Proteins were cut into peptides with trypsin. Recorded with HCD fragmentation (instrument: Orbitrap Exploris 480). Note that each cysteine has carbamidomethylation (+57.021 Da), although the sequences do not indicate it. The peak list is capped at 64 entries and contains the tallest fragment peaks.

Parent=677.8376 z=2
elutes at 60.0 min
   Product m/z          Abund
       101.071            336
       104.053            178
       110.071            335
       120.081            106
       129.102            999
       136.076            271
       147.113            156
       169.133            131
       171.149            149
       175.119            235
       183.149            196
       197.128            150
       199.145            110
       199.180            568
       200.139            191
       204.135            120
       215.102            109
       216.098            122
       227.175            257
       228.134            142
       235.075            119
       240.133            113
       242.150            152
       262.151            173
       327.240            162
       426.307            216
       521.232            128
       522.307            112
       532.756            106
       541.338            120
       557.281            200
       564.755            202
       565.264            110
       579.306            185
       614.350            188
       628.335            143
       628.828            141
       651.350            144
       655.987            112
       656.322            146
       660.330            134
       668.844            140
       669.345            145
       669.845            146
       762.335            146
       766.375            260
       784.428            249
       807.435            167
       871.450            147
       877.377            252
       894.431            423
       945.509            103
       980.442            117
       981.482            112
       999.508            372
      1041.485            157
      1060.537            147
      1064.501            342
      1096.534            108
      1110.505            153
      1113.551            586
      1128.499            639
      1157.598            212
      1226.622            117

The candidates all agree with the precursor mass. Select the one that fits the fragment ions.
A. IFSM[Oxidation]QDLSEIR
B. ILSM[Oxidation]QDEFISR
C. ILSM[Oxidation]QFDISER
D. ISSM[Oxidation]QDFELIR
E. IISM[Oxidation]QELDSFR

B - ILSM[Oxidation]QDEFISR.

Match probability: 99%
Fragment assignments: y1 (175.12); y2 (262.15); y4 (522.31); y5 (651.35); y6 (766.38); y7 (894.43); y8²⁺ (521.23); y9 (1128.50); y9²⁺ (564.76); b2 (227.18); b8 (980.44); y9-CH4SO (1064.50); y9-H2O (1110.51); y9-CH4SO²⁺ (532.76); a2 (199.18); imm Q (101.07); imm M (104.05); imm F (120.08)